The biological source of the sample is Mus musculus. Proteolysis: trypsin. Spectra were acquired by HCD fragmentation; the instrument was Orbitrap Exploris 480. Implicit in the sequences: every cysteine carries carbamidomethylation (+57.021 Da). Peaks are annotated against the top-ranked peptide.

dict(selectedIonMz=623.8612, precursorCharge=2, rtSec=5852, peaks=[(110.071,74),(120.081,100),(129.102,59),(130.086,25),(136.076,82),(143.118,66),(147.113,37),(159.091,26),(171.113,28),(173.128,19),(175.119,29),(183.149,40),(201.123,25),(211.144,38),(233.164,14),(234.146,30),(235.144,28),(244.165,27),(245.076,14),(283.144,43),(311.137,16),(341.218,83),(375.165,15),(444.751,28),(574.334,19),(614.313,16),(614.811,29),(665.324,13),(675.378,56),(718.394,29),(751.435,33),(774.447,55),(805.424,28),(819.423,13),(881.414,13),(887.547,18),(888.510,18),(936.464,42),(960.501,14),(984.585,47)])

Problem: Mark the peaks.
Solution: 175.12 = y1 +R, 574.33 = y6, 675.38 = y7 +T, 774.45 = y8 +V, 984.59 = y10 +PL, 235.14 = a2, 136.08 = imm. Y

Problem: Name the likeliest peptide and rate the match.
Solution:
1. YVPLVTGLASAR 0.99

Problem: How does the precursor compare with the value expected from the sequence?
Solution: With a calculated m/z of 623.8613, the error comes to -0.2 ppm.

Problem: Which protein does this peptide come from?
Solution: F-box only protein 38 (Fbxo38, Q8BMI0), residues 251 to 262.